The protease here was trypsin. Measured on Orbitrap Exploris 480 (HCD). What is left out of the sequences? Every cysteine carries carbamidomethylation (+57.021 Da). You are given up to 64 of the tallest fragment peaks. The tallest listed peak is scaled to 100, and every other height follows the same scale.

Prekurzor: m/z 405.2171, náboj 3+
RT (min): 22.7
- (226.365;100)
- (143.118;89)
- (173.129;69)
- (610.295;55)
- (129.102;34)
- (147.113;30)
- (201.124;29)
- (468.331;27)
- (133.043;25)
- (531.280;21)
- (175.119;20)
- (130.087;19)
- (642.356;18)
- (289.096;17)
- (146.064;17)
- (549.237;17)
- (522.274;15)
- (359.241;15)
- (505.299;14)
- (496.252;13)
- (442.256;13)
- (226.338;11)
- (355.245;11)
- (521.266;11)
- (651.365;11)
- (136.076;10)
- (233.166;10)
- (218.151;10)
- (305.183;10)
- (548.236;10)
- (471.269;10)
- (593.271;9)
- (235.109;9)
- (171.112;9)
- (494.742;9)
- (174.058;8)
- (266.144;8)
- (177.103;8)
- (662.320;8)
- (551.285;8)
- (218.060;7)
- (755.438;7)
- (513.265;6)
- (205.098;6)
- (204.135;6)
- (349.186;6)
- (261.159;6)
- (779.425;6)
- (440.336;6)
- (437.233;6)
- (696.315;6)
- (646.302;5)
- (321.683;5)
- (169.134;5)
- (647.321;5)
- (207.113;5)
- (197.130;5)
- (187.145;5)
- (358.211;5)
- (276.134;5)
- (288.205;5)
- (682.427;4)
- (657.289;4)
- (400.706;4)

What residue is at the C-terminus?
K, lysine.

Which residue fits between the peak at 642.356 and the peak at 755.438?
The residue matching the gap of 113.082 is leucine or isoleucine (L/I), residue mass 113.084.

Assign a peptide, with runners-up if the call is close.
- GLCGAIHSSIAK	very high

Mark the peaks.
129.102 = y(1)-H2O | 130.087 = y(1)-NH3 | 133.043 = C(cam) immonium | 143.118 = a(2) | 147.113 = y(1) | 171.112 = b(2) | 201.124 = y(2)-NH3 | 218.151 = y(2) | 289.096 = int CGA | 321.683 = y(6)++ | 442.256 = y(9)++ | 505.299 = y(5) | 513.265 = y(10)-H2O++ | 522.274 = y(10)++ | 642.356 = y(6) | 755.438 = y(7)
Looks chimeric with: RVVIVDPETGK (3+, m/z 404.90): 204.135 = y(2) | 305.183 = y(3) | 355.245 = b(3) | 468.331 = b(4) | 531.280 = y(5) | 646.302 = y(6) | 682.427 = b(6)